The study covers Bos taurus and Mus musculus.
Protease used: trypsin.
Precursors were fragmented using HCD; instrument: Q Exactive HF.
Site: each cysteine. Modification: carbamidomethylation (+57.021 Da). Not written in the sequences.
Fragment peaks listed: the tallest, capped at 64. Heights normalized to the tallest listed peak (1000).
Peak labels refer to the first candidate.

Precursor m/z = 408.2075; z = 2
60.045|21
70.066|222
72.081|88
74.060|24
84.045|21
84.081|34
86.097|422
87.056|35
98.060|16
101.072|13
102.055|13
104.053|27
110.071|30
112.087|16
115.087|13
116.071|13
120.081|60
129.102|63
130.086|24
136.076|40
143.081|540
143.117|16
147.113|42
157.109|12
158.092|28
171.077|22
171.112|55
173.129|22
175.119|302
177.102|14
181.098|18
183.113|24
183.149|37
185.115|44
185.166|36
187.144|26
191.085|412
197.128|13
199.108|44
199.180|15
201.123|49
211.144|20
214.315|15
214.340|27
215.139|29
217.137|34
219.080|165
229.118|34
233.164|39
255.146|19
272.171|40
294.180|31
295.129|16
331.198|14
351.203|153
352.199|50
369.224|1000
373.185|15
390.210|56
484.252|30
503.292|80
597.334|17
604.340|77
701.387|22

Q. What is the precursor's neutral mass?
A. 814.400 Da, obtained as 2 × (m/z − 1.00728).

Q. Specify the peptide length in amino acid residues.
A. Residues: 7.

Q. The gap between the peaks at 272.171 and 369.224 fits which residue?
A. Gap 97.053: proline (P), residue mass 97.053.

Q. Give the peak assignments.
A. 175.119 y1, 272.171 y2, 369.224 y3, 484.252 y4, 597.334 y5, 219.080 b2, 157.109 y1-H2O, 158.092 y1-NH3, 255.146 y2-NH3, 352.199 y3-NH3, 60.045 a1, 191.085 a2, 201.123 int(ID-CO), 229.118 int(ID), 70.066 imm. P, 86.097 imm. L/I, 104.053 imm. M, 112.087 imm. R-NH3

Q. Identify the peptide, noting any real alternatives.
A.
#1 SMIDPPR 0.98

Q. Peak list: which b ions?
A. b2.